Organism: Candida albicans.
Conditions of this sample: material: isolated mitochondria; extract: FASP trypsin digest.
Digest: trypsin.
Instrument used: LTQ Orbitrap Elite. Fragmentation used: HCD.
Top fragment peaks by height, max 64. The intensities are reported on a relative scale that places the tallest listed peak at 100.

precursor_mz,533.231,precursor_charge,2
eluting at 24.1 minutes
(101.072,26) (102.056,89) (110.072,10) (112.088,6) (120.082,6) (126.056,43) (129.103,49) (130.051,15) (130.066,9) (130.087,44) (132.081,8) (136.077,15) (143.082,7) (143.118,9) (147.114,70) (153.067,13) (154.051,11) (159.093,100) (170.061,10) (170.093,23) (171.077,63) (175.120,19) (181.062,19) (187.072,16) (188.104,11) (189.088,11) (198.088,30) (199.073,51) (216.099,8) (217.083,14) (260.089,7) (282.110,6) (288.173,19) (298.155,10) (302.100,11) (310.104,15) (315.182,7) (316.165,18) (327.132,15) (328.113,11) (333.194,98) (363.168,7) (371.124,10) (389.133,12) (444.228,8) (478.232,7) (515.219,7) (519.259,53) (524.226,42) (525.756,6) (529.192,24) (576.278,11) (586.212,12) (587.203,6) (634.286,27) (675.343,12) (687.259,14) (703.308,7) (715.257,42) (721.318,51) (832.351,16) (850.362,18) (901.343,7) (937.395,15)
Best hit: QSESDGEWK
Confidence in the match: confident
Molecular formula: C44H64N12O19
Matched intensity: 71%
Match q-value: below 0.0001
Taxon: Candida albicans
Fragment assignments:
101.072: a1
102.056: imm. E
129.103: y1-18
130.087: y1-17
147.114: y1
159.093: imm. W
187.072: GE internal
188.104: a2
189.088: SE-28 internal
198.088: b2-18
199.073: b2-17
216.099: b2
217.083: SE internal
260.089: SDG internal
302.100: DGE internal
315.182: y2-18
316.165: y2-17
327.132: b3-18
328.113: b3-17
333.194: y2
389.133: ESDG internal
444.228: y3-18
519.259: y4
524.226: parent-18(2+)
529.192: b5-18
586.212: b6-18
587.203: b6-17
634.286: y5
703.308: y6-18
715.257: b7-18
721.318: y6
832.351: y7-18
850.362: y7
901.343: b8-18
937.395: y8